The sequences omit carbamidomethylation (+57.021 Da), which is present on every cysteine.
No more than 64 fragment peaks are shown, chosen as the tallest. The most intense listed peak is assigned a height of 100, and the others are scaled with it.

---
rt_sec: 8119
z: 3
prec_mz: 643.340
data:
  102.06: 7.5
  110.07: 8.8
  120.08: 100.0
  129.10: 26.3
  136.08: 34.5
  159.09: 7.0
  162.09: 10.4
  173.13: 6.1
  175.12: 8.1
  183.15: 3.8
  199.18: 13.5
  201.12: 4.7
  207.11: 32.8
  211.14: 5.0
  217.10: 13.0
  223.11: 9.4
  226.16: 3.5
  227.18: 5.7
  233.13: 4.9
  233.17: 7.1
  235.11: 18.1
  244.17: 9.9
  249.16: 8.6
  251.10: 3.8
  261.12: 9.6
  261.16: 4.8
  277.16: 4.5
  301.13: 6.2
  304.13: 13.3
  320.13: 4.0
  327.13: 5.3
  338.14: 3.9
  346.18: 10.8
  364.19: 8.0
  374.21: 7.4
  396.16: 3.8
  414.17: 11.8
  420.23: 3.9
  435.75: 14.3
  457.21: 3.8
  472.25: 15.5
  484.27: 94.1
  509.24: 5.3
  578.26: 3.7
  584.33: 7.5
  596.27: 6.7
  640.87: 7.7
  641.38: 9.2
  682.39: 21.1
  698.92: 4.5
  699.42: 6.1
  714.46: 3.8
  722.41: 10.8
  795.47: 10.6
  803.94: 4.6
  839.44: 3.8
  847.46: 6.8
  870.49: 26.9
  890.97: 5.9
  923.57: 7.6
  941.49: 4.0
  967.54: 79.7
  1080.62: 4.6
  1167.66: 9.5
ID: FSSYYLSLPPEMRIPK
Reliability: 0.99
PTMs: none
Calculated monoisotopic mass: 1926.9914 Da
Explained intensity: 77%
Protein match: Asparagine synthetase [glutamine-hydrolyzing] (ASNS, P08243)
Species: Homo sapiens
Measured neutral mass: 1926.998 Da
Order not shown by the fragments: P10-I14, P15-K16
Annotation:
- 102.06: E immonium
- 120.08: F immonium
- 129.10: y1-H2O
- 136.08: Y immonium
- 173.13: internal LS-CO
- 183.15: internal LP-CO
- 201.12: internal LS
- 207.11: a2
- 211.14: internal LP
- 217.10: b2-H2O
- 223.11: internal SY-CO
- 226.16: y2-H2O
- 235.11: b2
- 244.17: y2
- 249.16: internal YL-CO
- 251.10: internal SY
- 277.16: internal YL
- 304.13: b3-H2O
- 320.13: internal SSY-H2O
- 327.13: internal YY
- 338.14: internal SSY
- 346.18: internal YLS-H2O
- 364.19: internal YLS
- 396.16: internal SYY-H2O
- 414.17: internal SYY
- 435.75: y7 2+
- 484.27: y8 2+
- 584.33: y10 2+
- 640.87: y11 2+
- 641.38: y11 2+ iso1
- 722.41: y12 2+
- 803.94: y13 2+
- 847.46: y14 2+
- 870.49: y7
- 890.97: y15 2+
- 967.54: y8
- 1080.62: y9
- 1167.66: y10

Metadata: Sample source (organism): Homo sapiens. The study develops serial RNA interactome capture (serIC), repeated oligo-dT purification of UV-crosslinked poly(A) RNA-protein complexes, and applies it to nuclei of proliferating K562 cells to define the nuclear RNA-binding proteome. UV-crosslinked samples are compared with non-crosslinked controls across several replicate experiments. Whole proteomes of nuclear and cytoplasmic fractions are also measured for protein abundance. Sample conditions: strain: K562; material: cytoplasmic fraction; extract: total protein; method: nanoLC-MS/MS Q Exactive Plus, data-dependent. Proteolysis was carried out with trypsin. The peptide ions were fragmented by HCD.